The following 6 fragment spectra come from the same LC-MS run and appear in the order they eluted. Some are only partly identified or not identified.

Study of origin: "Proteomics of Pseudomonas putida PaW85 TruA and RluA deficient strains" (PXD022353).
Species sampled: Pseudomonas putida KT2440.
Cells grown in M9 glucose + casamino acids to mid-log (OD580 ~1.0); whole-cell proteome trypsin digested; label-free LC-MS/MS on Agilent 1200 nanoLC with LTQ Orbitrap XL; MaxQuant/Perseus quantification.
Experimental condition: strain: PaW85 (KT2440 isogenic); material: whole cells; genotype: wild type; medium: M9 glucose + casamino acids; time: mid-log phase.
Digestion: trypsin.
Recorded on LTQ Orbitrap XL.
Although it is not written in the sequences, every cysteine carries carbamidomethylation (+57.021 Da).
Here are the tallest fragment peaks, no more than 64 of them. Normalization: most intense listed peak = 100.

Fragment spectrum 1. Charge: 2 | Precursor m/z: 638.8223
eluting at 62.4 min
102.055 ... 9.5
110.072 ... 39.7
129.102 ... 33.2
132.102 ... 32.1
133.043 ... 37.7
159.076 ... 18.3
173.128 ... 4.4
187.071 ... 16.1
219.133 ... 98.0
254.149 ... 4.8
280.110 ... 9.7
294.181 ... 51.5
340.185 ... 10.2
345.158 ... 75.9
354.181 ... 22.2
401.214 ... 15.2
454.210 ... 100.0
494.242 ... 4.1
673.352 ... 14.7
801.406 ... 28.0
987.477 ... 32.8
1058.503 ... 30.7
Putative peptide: KLESSGAQGEASL
Reliability: 45%
Other contenders: KLESSGAQGEASI - 45%
The I/L forms fit the peaks equally well.
Assignments for the first candidate: Imm-E at 102.055, y1 at 132.102, y2 at 219.133, b8(2+) at 401.214, b10(2+) at 494.242, b7 at 673.352, b8 at 801.406, b10 at 987.477, b11 at 1058.503

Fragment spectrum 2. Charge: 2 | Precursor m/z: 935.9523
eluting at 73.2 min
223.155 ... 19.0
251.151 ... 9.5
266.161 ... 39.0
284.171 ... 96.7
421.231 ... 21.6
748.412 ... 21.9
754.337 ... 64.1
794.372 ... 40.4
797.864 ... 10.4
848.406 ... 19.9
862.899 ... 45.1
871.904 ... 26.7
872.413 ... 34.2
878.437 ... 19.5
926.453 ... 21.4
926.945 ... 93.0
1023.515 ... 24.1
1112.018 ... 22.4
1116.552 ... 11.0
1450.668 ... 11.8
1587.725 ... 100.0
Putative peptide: DLFRPAHADYTYHHK
Reliability: 90%
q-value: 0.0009
Assignments: y2-H2O at 266.161, y2 at 284.171, y3 at 421.231, b13(2+) at 794.372, y6 at 848.406, b14(2+) at 862.899, y14(2+) at 878.437, precursor-H2O(2+) at 926.945, b9 at 1023.515, b12 at 1450.668, b13 at 1587.725

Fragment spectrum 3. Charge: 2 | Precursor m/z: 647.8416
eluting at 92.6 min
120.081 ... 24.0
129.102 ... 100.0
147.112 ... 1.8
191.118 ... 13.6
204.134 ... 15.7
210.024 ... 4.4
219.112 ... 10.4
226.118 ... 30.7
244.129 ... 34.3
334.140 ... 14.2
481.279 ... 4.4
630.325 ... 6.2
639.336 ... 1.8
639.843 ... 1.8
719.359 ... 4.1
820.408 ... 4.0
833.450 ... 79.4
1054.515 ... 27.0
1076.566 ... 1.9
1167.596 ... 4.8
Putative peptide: FADKPAFSNLGK
Reliability: 99%
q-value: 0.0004
Assignments: Imm-F at 120.081, y1-H2O at 129.102, y1 at 147.112, a2 at 191.118, y2 at 204.134, b2 at 219.112, internal DK at 244.129, b3 at 334.140, y9(2+) at 481.279, b6 at 630.325, precursor-NH3(2+) at 639.336, precursor-NH3(2+) M+1 at 639.843, y8 at 833.450, y10 at 1076.566

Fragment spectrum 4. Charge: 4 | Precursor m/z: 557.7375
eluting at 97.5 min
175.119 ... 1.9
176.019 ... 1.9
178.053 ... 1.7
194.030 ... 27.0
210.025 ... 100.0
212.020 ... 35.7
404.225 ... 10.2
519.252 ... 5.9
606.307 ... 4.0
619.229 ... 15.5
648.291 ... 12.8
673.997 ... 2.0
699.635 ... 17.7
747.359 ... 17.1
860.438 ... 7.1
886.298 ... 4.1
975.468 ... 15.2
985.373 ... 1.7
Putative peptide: MGGTHEECDVHDIVEDTQR
Reliability: 99%
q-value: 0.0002
Assignments: y1 at 175.119, y3 at 404.225, y4 at 519.252, y10(2+) at 606.307, y5 at 648.291, y18(3+) at 699.635, y6 at 747.359, y7 at 860.438, y8 at 975.468

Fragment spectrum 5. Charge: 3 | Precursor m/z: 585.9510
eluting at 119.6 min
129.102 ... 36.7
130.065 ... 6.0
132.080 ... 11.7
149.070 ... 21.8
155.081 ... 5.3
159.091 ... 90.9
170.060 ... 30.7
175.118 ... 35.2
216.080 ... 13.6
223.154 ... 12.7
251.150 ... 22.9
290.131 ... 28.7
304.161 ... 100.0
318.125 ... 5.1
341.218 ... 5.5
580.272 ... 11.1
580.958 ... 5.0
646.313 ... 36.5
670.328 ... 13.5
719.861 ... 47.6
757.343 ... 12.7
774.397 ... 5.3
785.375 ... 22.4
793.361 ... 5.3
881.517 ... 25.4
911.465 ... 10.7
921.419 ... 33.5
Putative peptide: WMVNWQHKGGLDER
Reliability: 99%
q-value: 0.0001
Assignments: Imm-W at 159.091, y1 at 175.118, a2 at 290.131, y2 at 304.161, b2 at 318.125, precursor-NH3(3+) at 580.272, y6 at 646.313, y11(2+) at 670.328, y12(2+) at 719.861, y7 at 774.397, y13(2+) at 785.375, y8 at 911.465

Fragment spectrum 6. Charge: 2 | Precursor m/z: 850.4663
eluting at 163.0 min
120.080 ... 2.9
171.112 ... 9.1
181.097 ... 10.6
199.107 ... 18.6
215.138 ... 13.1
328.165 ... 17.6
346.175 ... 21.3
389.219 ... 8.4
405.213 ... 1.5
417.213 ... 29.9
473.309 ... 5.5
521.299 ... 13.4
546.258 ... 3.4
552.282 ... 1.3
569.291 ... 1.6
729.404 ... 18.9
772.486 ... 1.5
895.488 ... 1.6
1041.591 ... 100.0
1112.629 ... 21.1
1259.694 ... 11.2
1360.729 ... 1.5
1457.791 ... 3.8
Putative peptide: EIPTFAPGDTVVVQVK
Reliability: 90%
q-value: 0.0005
Assignments: Imm-F at 120.080, internal PT-CO at 171.112, internal PT-H2O at 181.097, internal PT at 199.107, a2 at 215.138, internal PTF-H2O at 328.165, internal PTF at 346.175, internal PTFA at 417.213, y4 at 473.309, y10(2+) at 521.299, internal PGDTVV at 569.291, y14(2+) at 729.404, y7 at 772.486, y10 at 1041.591, y11 at 1112.629, y12 at 1259.694, y13 at 1360.729, y14 at 1457.791